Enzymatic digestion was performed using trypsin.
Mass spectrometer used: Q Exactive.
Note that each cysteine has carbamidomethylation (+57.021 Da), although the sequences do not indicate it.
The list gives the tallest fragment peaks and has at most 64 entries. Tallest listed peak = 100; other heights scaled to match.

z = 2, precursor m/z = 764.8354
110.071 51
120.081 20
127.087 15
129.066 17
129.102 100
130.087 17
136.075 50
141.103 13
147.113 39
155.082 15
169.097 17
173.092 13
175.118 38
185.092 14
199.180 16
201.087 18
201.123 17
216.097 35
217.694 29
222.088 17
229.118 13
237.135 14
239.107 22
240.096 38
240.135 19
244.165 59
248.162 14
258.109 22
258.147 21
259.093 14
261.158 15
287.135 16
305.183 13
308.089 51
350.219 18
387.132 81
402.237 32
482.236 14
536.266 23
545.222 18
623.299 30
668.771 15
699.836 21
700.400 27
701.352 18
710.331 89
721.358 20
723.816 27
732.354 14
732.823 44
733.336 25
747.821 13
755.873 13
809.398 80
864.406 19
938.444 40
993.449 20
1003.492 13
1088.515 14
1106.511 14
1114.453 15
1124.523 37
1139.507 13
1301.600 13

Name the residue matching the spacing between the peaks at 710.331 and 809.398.
The gap is 99.067, which matches valine (V), residue mass 99.068.

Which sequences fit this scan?
EQM(ox)WEVSSSSGGTK (very high)

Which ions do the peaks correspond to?
147.113	y1
248.162	y2
305.183	y3
536.266	y6
623.299	y7
710.331	y8
809.398	y9
938.444	y10
1124.523	y11
258.109	b2
129.102	y1-18
130.087	y1-17
1106.511	y11-18
240.096	b2-18
387.132	b3-18
216.097	int GGT

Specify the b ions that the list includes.
b2.

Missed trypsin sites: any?
Missed sites: 0.

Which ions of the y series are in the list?
y1, y2, y3, y6, y7, y8, y9, y10 and y11.

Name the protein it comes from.
Envoplakin (evplb, A0AC58J0P1), residues 419 to 432.